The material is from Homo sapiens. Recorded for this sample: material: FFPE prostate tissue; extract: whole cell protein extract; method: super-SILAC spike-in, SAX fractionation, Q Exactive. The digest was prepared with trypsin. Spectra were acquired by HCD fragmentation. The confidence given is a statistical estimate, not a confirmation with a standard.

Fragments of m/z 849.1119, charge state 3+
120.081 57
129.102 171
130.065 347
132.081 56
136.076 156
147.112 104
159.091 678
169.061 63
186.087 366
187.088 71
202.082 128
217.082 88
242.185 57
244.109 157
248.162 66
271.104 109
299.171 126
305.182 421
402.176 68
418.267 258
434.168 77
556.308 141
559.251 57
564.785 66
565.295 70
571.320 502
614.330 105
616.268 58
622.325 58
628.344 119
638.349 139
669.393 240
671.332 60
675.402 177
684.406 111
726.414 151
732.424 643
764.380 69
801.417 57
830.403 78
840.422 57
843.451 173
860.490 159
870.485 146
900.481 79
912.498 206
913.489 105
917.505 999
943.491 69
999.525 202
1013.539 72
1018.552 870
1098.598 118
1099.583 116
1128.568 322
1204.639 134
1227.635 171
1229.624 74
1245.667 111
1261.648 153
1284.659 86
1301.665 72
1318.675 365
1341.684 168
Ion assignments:
y1 +K: 147.112
y2 +T: 248.162
y3 +G: 305.182
y4 +L: 418.267
y7 +GSI: 675.402
y8 +G: 732.424
y9 +Q: 860.490
y10 +G: 917.505
y11 +T: 1018.552
y12 +W: 1204.639
y13 +G: 1261.648
y14 +G: 1318.675
b2 +GQ: 186.087
b3 +I: 299.171
b5 +KE: 556.308
b6 +I: 669.393
b7 +G: 726.414
b8 +W: 912.498
b9 +T: 1013.539
b10 +D: 1128.568
b10^2+: 564.785
b11 +V: 1227.635
b12 +G: 1284.659
b13 +G: 1341.684
b14^2+ +W: 764.380
y1-18: 129.102
y9-17: 843.451
y10-17: 900.481
y13-18^2+: 622.325
b2-17: 169.061
int. GGS: 202.082
int. TD: 217.082
int. IK: 242.185
int. GW: 244.109
int. GGWT: 402.176
imm(W): 159.091
Candidates, best first:
#1 GQIKEIGWTDVGGWTGQGGSILGTK, 99%
PTMs: none | Intensity explained: 71% | Bonds covered: 20 of 24 | Precursor neutral mass: 2544.314 Da